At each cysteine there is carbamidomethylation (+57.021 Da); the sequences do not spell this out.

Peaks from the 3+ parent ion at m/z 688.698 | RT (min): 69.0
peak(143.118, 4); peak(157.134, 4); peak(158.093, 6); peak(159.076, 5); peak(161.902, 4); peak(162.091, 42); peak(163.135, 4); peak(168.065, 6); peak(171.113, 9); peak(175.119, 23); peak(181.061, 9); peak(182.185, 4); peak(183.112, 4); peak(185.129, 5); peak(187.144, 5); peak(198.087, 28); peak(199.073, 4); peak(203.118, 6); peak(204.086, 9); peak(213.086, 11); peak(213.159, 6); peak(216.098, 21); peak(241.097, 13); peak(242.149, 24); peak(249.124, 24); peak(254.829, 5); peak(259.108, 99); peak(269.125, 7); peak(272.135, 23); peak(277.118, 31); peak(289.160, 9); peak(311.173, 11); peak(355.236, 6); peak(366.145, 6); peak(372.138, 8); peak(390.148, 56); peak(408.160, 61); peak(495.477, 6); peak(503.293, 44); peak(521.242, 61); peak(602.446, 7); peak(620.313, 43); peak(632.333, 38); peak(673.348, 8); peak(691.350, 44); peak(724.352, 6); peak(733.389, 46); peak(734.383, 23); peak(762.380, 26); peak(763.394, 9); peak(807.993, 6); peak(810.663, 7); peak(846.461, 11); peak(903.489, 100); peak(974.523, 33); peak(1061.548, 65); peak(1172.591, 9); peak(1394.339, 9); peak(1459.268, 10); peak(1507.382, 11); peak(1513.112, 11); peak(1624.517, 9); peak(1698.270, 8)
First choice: [+42.0106]-FSMLVAAIQSAGLTETLNR
How sure: 0.99
Intensity explained: 81% | Species: Homo sapiens | Precursor neutral mass: 2063.072 Da | Stretches of unproven order: F1-S2, I8-Q9, T16-L17
Fragment ions: 143.118 internal VA-CO, 157.134 internal AI-CO, 158.093 y1-NH3, 159.076 internal SA, 162.091 a1, 171.113 internal VA, 175.119 y1, 185.129 internal AI, 198.087 internal QS-H2O, 213.159 internal LV, 216.098 internal QS, 242.149 internal IQ, 249.124 a2, 259.108 b2-H2O, 272.135 y2-NH3, 277.118 b2, 289.160 y2, 355.236 internal LVAA, 390.148 b3-H2O, 408.160 b3, 503.293 y4, 521.242 b4, 620.313 b5, 632.333 y5, 673.348 b6-H2O, 691.350 b6, 733.389 y6, 762.380 b7, 846.461 y7, 903.489 y8, 974.523 y9, 1061.548 y10, 1172.591 y11-NH3

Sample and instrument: Species sampled: Homo sapiens. The sample: health: Merkel cell carcinoma; material: extracellular vesicles (exosomes) from cell culture; strain: MCC13. Proteolytic enzyme: trypsin. Peptides were fragmented with HCD.